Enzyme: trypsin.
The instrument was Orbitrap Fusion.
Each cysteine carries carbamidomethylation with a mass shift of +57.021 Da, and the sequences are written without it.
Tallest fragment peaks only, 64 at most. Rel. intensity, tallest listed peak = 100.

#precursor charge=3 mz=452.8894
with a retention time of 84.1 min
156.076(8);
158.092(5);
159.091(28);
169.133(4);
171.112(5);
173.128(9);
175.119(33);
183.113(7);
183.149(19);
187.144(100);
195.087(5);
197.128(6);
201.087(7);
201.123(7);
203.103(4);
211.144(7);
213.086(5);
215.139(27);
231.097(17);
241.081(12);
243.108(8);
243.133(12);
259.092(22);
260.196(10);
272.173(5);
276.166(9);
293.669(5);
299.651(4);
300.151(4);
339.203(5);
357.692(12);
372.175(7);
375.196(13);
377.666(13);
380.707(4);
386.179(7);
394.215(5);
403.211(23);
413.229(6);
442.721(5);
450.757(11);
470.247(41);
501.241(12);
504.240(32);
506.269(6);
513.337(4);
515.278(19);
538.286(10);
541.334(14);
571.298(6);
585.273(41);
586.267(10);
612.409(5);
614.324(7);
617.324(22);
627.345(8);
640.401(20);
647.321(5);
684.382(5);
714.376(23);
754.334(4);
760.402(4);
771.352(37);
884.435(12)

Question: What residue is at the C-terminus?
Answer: It is arginine (R).

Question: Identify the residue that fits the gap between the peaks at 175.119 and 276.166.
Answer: The gap amounts to 101.047; the matching residue is threonine (T) at residue mass 101.048.

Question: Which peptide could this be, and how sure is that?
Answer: TLEELWDGHTR
Est. probability: 99%
Other possibilities: none

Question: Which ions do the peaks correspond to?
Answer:
158.092	y1-NH3
159.091	immonium W
175.119	y1
187.144	a2
195.087	internal GH
197.128	b2-H2O
215.139	b2
231.097	internal EE-CO
241.081	internal EE-H2O
243.133	internal LE
259.092	internal EE
276.166	y2
372.175	internal LEE
377.666	y6-NH3++
386.179	y6++
413.229	y3
442.721	y7++
470.247	y4
585.273	y5
771.352	y6
884.435	y7
Apparently also in the isolation window: KLGLEVPLEAER (3+), giving y3 375.196, y4 504.240, b5 541.334, y5 617.324, b6 640.401, y6 714.376